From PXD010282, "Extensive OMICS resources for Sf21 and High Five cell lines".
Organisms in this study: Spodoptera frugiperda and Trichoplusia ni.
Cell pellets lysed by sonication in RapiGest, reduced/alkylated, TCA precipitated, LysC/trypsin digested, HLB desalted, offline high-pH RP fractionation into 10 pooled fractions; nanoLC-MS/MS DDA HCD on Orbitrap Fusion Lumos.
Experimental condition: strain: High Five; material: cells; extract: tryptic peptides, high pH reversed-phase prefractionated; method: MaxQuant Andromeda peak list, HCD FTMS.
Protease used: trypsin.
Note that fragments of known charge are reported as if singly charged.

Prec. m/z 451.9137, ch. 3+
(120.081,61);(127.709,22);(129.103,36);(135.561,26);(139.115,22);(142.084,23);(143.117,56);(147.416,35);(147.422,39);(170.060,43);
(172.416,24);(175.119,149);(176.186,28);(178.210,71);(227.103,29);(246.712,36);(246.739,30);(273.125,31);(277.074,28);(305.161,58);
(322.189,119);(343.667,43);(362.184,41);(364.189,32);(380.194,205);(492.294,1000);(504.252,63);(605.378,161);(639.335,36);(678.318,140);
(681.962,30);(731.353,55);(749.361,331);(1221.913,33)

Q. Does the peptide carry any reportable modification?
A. The answer is no.

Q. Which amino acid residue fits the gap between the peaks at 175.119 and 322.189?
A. Difference 147.070, in line with phenylalanine (F) (residue mass 147.068).

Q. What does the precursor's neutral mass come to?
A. The neutral mass is 1352.719 Da, from (m/z − 1.00728) × 3.

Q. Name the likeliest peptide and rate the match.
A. ELHPSNALGIFR - 99%

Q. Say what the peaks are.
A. 120.081 = Imm-F; 175.119 = y1; 305.161 = y2-17; 322.189 = y2; 362.184 = b3-18; 380.194 = b3; 492.294 = y4; 605.378 = y5; 678.318 = b6; 731.353 = b7-18; 749.361 = b7

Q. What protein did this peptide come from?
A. Kelch-like protein diablo (LOC113508017, A0A7E5X308, Trichoplusia ni), residues 137 to 148.

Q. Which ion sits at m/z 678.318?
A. The peak at m/z 678.318 is assigned to b6, which represents the first 6 residues (ELHPSN), charge 1+.

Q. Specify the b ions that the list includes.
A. b3, b6 and b7.